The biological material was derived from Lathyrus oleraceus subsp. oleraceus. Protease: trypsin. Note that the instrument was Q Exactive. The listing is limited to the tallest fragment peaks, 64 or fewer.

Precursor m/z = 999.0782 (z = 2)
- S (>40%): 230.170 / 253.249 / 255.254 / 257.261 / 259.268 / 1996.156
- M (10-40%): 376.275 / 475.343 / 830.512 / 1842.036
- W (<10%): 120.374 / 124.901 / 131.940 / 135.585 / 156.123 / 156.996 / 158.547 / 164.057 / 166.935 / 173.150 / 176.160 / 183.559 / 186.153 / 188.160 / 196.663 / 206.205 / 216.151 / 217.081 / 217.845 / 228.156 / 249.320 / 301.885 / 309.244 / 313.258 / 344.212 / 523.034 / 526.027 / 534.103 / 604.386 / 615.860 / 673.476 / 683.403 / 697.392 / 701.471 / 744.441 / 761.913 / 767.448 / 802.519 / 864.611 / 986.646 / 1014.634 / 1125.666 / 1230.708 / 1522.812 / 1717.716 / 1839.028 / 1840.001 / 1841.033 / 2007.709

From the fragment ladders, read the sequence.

The precursor ion at m/z 999.0782 carries charge 2+, so its neutral mass is 1996.142 Da.

Stepping through the y ions from the C-terminus, beginning from water plus a proton (19.018):
y1 376.275: +357.257 = K(+229.16)
y2 475.343: +99.068 = V
y3 604.386: +129.043 = E
y4 767.448: +163.062 = Y
Taking the last y ion from MH+ leaves 1229.70 = a gap, left open

b ladder from the N-terminus, baseline proton = 1.007:
b1 344.212: +343.205 = N with the terminal +229.16
b2 701.471: +357.259 = K(+229.16)
b3 830.512: +129.041 = E
b5 1014.634: +184.122 = possibly A + L/I (order not shown)
b7 1230.708: +216.074 = possibly C + L/I, or D + T, or E + S (order not shown)
b9 1522.812: +292.104 = possibly E + Y (order not shown)
From the last b ion to the whole peptide (MH+, less water): 456.33 = possibly K(+229.16) + V (order not shown)

These singly charged ions give only part of the sequence: [TMT6plex]-NK[TMT6plex]E[184.122 Da][216.074 Da]YEVK[TMT6plex].

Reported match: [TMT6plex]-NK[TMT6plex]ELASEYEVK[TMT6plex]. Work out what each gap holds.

184.122 Da is LA, whose residues add up to 184.121.
216.074 Da is SE, whose residues add up to 216.075.
Its calculated mass is 1996.145 Da, and the precursor gives 1996.142.

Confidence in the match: confident
Marked peaks: {"y1": 376.275, "y2": 475.343, "y3": 604.386, "y4": 767.448, "b1": 344.212, "b2": 701.471, "b3": 830.512, "b5": 1014.634, "b7": 1230.708, "b7²⁺": 615.860, "b8²⁺": 697.392, "b9": 1522.812, "b9²⁺": 761.913, "a2": 673.476, "a3": 802.519, "a5": 986.646, "intact tag": 230.170}